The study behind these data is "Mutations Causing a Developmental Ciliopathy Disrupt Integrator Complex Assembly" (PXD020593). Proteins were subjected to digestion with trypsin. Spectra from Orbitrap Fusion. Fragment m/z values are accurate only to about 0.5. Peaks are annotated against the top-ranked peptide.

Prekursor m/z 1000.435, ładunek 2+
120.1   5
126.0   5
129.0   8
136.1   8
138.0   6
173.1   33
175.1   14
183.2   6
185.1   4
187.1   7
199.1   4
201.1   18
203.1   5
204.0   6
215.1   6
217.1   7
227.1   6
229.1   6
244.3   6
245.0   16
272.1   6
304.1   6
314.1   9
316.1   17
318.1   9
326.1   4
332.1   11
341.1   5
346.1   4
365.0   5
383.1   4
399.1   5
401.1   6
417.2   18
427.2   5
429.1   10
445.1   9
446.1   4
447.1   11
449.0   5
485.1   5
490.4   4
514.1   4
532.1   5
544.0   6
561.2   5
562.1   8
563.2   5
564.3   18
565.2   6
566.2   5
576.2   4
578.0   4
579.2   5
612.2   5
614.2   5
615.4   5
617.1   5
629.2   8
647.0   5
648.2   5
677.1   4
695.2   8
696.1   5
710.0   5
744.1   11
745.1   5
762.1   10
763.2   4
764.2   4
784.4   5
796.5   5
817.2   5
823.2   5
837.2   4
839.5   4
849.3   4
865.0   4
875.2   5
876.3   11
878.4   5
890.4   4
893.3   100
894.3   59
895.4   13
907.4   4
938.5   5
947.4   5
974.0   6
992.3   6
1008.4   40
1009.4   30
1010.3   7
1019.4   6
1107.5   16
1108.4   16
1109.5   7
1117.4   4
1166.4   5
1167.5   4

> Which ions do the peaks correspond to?
m/z 175.1: y1
m/z 304.1: y2
m/z 417.2: y3
m/z 564.3: y4
m/z 796.5: y6
m/z 1008.4: y8
m/z 1107.5: y9
m/z 201.1: b2
m/z 316.1: b3
m/z 445.1: b4
m/z 532.1: b5
m/z 762.1: b7
m/z 992.3: b9
m/z 399.1: y3-H2O
m/z 427.2: b4-H2O
m/z 514.1: b5-H2O
m/z 629.2: b6-H2O
m/z 744.1: b7-H2O
m/z 875.2: b8-H2O
m/z 173.1: a2
m/z 893.3: y7 or b8
m/z 120.1: F immonium
m/z 565.2: y4 isotope
m/z 745.1: b7-H2O isotope
m/z 763.2: b7 isotope
m/z 1009.4: y8 isotope

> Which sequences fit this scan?
SIDESDDMVDPTMFLER - 99%

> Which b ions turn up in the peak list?
b2, b3, b4, b5, b7 and b9.

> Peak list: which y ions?
y1, y2, y3, y4, y6, y8 and y9.

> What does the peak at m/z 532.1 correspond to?
m/z 532.1 = b5; the first 5 residues (SIDES), charge 1+.

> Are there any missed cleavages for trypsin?
Missed sites: 0.